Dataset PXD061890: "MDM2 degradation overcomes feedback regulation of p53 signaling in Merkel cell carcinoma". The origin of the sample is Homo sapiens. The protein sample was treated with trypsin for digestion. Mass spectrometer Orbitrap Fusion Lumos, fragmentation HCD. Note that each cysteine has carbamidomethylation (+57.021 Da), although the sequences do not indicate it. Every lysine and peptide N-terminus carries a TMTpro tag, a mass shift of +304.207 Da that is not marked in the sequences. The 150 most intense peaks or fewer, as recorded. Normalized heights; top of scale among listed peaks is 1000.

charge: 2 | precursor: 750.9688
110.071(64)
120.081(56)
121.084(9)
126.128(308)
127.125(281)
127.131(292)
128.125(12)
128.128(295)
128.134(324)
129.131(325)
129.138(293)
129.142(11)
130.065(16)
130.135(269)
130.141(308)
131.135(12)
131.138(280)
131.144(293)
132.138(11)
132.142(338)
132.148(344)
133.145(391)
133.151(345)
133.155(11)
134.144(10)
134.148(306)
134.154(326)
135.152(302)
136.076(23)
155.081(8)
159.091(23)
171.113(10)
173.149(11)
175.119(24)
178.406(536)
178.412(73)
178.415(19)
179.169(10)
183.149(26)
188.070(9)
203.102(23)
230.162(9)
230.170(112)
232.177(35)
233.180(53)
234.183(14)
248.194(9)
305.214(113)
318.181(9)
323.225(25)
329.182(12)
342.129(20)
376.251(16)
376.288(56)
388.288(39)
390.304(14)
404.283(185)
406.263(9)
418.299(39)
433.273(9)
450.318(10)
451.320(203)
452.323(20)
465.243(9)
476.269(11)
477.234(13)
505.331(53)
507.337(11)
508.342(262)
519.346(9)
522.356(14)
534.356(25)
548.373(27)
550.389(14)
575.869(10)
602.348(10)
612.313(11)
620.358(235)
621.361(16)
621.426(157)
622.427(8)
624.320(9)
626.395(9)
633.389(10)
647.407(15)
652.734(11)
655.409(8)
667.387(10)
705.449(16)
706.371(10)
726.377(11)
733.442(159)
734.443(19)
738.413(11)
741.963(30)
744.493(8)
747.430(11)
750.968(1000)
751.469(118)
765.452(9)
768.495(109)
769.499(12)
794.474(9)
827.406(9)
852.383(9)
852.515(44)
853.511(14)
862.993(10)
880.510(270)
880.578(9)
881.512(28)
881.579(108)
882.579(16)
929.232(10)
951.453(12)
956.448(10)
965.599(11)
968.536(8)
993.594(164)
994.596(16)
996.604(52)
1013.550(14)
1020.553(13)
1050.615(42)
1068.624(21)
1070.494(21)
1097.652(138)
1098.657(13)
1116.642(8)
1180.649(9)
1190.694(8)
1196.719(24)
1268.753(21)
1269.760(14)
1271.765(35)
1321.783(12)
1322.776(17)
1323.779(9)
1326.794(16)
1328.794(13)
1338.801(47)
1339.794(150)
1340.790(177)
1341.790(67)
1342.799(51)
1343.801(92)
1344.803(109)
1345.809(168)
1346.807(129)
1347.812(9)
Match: VTDLFIGK, probability 0.99
Mass error: +1.5 ppm
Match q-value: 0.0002
Measured neutral mass: 1499.923 Da
Assigned peaks: imm F = 120.081, imm F iso1 = 121.084, reporter ion = 126.128, reporter ion = 127.125, reporter ion = 127.131, reporter ion = 128.125, reporter ion = 128.128, reporter ion = 128.134, reporter ion = 129.131, reporter ion = 129.138, reporter ion = 129.142, reporter ion = 130.135, reporter ion = 130.141, reporter ion = 131.135, reporter ion = 131.138, reporter ion = 131.144, reporter ion = 132.138, reporter ion = 132.142, reporter ion = 132.148, reporter ion = 133.145, reporter ion = 133.151, reporter ion = 133.155, reporter ion = 134.144, reporter ion = 134.148, reporter ion = 134.154, reporter ion = 135.152, internal IG = 171.113, cleaved tag = 305.214, internal FIG = 318.181, a1 = 376.288, b1 = 404.283, y1 = 451.320, y1 iso1 = 452.323, internal TDLF = 477.234, b2 = 505.331, y2 = 508.342, b3-18 = 602.348, b3 = 620.358, b3 iso1 = 621.361, y3 = 621.426, y3 iso1 = 622.427, a4 = 705.449, b4 = 733.442, b4 iso1 = 734.443, p-18^2 = 741.963, p^2 = 750.968, p^2 iso1 = 751.469, y4 = 768.495, y4 iso1 = 769.499, a5 = 852.515, a5 iso1 = 853.511, b5 = 880.510, b5 iso1 = 881.512, y5 = 881.579, y5 iso1 = 882.579, a6 = 965.599, b6 = 993.594, b6 iso1 = 994.596, y6 = 996.604, b7 = 1050.615, y7 = 1097.652, y7 iso1 = 1098.657